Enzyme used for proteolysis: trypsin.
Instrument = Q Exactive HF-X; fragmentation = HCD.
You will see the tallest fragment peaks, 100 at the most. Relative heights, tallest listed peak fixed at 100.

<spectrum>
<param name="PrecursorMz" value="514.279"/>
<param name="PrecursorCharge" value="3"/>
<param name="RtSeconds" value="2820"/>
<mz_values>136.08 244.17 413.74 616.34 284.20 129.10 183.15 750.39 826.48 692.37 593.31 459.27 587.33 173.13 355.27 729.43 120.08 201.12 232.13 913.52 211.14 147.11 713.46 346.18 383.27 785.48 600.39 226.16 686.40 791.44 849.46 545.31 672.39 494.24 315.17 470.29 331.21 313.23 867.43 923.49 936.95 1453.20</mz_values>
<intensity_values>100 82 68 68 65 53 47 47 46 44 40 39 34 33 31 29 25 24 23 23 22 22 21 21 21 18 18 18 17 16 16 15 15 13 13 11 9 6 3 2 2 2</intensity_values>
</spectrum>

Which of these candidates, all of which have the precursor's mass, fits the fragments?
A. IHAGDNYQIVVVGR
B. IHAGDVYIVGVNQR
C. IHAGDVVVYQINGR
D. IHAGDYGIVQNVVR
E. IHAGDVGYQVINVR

IHAGDVVVYQINGR, choice C.

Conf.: 0.99
Ion assignments:
| m/z | ion |
|---|---|
| 136.08 | imm Y |
| 346.18 | y3 |
| 459.27 | y4 |
| 494.24 | b5 |
| 587.33 | y5 |
| 593.31 | b6 |
| 692.37 | b7 |
| 750.39 | y6 |
| 791.44 | b8 |
| 849.46 | y7 |
Looks chimeric with: LSPLAQELR (2+), giving b2 201.12, y4 545.31, y5 616.34, y6 729.43, y7 826.48